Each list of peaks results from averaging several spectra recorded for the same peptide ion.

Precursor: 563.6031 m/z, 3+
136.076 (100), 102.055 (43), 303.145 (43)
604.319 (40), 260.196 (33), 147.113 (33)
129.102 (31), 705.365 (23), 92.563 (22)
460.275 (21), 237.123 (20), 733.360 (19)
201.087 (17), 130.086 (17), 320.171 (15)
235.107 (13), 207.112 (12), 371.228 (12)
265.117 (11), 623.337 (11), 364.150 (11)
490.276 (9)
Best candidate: YRLGNECETYAELK - 0.99
Calculated monoisotopic mass: 1687.7876 Da; Cleavages seen: 8 of 13; Source protein: Maltoporin (lamB, P02943); Residues: 57-70
Explained peaks:
136.076 (100) <imm. Y>, 102.055 (43) <imm. E>, 303.145 (43) <b2-NH3>
604.319 (40) <b5>, 260.196 (33) <y2>, 147.113 (33) <y1>
129.102 (31) <y1-H2O>, 705.365 (23) <a6>, 92.563 (22) <?>
460.275 (21) <y4>, 237.123 (20) <int TY-CO>, 733.360 (19) <b6>
201.087 (17) <int AE>, 130.086 (17) <y1-NH3>, 320.171 (15) <b2>
235.107 (13) <int YA>, 207.112 (12) <int YA-CO>, 371.228 (12) <y3-H2O>
265.117 (11) <int TY>, 623.337 (11) <y5>, 364.150 (11) <int YAE>
490.276 (9) <b4>

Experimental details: Sample source (organism): Escherichia coli. Peptides were fragmented with HCD.